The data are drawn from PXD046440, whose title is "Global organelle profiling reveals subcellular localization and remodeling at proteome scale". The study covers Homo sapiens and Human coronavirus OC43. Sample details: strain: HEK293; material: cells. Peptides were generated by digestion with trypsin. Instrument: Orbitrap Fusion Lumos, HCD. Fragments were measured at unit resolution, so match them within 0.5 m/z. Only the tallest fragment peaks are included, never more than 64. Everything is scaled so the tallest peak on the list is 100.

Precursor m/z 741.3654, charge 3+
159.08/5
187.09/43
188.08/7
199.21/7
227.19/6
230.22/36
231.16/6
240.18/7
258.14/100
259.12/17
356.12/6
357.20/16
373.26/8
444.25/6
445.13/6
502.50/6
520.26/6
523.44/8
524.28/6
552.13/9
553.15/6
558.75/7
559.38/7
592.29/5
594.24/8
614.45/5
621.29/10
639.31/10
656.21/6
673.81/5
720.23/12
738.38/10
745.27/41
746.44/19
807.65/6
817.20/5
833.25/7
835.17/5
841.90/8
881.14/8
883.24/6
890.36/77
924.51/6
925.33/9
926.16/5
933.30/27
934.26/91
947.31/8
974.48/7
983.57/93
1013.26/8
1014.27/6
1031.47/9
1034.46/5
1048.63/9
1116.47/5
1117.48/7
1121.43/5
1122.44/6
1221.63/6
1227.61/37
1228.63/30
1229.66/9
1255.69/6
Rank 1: AWVSPSETHPVSAQPGAGTGSAK
Probability correct: 90%
Modifications: none | Calculated monoisotopic mass: 2221.0764 Da | Precursor error: -0.9 ppm | Explained intensity: 46% | Bonds covered: 7 of 22 | Source protein: Rab11 family-interacting protein 1 (RAB11FIP1, Q6WKZ4) | Organism: Homo sapiens | Peptide ends: one end was not made by the enzyme | Order not shown by the fragments: A1-W2, P5-H9, P10-V11, S12-Q14, P15-A17, G18-K23
Marked peaks: Imm-W at 159.08; a2 at 230.22; b2-H2O at 240.18; b2 at 258.14; b3 at 357.20; y9++ at 373.26; b4 at 444.25; y5-H2O at 445.13; y6 at 520.26; y14++ at 614.45; y15-H2O++ at 673.81; y9 at 745.27; y9 13C at 746.44; y19++ at 890.36; y20-H2O++ at 924.51; y20++ at 933.30; y12 at 1031.47; y14 at 1227.61; y14 13C at 1228.63